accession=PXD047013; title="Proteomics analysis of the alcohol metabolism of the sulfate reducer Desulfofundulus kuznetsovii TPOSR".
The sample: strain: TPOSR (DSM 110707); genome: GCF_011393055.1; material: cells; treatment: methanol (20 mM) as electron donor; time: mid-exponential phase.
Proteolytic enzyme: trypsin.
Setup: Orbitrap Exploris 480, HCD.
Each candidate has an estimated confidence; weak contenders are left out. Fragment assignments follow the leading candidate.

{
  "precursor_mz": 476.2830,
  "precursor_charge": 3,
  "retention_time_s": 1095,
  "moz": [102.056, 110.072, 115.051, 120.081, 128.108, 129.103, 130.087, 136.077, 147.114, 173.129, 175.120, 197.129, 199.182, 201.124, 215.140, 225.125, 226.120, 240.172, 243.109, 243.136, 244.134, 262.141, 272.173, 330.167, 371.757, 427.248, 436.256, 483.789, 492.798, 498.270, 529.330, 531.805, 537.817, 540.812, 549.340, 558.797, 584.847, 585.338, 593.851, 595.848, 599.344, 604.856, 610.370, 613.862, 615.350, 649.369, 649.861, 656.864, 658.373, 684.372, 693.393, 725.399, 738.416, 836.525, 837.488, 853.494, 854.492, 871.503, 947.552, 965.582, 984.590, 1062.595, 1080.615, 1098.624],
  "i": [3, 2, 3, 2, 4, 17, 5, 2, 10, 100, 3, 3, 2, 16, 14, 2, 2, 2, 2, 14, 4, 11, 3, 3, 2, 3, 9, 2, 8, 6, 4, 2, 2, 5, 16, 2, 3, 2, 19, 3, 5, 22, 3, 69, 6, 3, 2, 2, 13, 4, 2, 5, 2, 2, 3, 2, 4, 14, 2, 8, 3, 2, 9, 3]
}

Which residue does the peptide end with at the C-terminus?
The residue is lysine (K).

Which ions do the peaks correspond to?
147.114 y1 +K, 262.141 y2 +D, 871.503 y7, 436.256 y7^2+, 984.590 y8 +L, 492.798 y8^2+, 549.340 y9^2+ +L, 613.862 y10^2+ +E, 201.124 b2 +SI, 330.167 b3 +E, 129.103 y1-H2O, 130.087 y1-NH3, 853.494 y7-H2O, 427.248 y7-H2O^2+, 483.789 y8-H2O^2+, 604.856 y10-H2O^2+, 173.129 a2, 215.140 IE-CO internal, 225.125 IE-H2O internal, 243.136 IE internal, 610.370 PREVK internal, 725.399 PREVKD internal, 102.056 imm(E)

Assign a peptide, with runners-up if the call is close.
SIELLPREVKDK
Match confidence: 0.99

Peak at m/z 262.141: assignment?
mz=262.141; ion=y2; description=the last 2 residues (DK), charge 1+

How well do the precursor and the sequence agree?
The m/z should be 476.2803 in theory, so the error is +5.6 ppm.

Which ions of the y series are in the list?
y1, y2, y7, y8, y9 and y10.